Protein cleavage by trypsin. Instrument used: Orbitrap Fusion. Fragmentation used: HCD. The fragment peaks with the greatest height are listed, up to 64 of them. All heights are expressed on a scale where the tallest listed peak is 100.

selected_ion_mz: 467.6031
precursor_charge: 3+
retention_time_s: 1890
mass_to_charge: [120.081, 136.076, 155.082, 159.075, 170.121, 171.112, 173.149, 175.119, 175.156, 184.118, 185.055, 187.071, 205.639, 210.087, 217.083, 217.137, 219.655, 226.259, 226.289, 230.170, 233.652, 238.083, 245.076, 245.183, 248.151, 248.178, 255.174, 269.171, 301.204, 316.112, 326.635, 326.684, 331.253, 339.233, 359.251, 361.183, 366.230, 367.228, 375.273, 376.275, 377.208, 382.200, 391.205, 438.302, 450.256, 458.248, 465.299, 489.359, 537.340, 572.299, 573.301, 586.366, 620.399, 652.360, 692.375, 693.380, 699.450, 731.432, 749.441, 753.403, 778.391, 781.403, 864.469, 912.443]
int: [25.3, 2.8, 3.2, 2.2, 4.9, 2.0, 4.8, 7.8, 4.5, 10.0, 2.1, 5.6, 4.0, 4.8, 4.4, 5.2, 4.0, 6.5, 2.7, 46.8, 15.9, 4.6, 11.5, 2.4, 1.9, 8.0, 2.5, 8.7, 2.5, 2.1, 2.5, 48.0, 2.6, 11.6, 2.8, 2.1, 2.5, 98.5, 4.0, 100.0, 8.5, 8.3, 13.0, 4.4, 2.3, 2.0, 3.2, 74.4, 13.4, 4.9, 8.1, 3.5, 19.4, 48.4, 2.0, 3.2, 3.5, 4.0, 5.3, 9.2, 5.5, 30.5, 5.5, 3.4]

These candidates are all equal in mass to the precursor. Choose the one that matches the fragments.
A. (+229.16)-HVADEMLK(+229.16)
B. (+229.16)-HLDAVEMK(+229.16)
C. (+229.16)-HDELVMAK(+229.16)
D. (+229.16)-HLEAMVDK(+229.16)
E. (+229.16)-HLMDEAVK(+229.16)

A
b and y ions that find a matching peak: 15 for A, 3 for B, 3 for C, 3 for D and 3 for E.

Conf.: 99%
Marked peaks: 159.075 (internal-AD-CO), 171.112 (internal-VA), 184.118 (b1++), 187.071 (internal-AD), 217.083 (internal-DE-CO), 230.170 (tag ion), 233.652 (b2++), 245.076 (internal-DE), 245.183 (y2++), 269.171 (b3++), 316.112 (internal-ADE), 326.684 (b4++), 339.233 (a1), 359.251 (y1-NH3), 367.228 (b1), 376.275 (y1), 382.200 (b5-H2O++), 391.205 (b5++), 438.302 (a2), 489.359 (y2), 620.399 (y3), 652.360 (b4), 731.432 (y4-H2O), 749.441 (y4), 753.403 (a5), 781.403 (b5), 864.469 (y5), 912.443 (b6)